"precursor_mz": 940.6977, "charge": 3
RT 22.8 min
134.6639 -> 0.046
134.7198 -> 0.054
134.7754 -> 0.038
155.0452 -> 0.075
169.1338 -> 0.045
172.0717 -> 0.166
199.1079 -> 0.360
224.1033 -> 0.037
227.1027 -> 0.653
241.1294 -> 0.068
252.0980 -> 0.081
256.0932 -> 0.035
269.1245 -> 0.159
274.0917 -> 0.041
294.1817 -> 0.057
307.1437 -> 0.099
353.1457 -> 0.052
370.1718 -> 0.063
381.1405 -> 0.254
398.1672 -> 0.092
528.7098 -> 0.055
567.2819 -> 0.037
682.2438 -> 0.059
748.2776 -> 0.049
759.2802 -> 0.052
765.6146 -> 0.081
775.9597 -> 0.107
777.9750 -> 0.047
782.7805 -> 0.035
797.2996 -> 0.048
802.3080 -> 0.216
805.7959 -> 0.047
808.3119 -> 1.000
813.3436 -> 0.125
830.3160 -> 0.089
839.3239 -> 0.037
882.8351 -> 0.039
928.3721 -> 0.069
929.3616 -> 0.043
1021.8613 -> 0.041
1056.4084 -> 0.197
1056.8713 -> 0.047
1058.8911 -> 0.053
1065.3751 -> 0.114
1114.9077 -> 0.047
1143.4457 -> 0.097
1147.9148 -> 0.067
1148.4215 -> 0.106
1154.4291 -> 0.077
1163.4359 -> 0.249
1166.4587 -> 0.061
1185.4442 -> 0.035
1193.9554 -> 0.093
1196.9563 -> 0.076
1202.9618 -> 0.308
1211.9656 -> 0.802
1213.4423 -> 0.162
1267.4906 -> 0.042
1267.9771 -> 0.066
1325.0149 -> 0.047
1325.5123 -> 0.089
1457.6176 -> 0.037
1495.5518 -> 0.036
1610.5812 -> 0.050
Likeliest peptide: unassigned

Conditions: Sample from Homo sapiens. Sample conditions: strain: HEK293T; material: recombinant protein purified from conditioned medium; genotype: wild type; protein: FBN1 C-terminal fragment. Digested with trypsin. Measured on Q Exactive (HCD).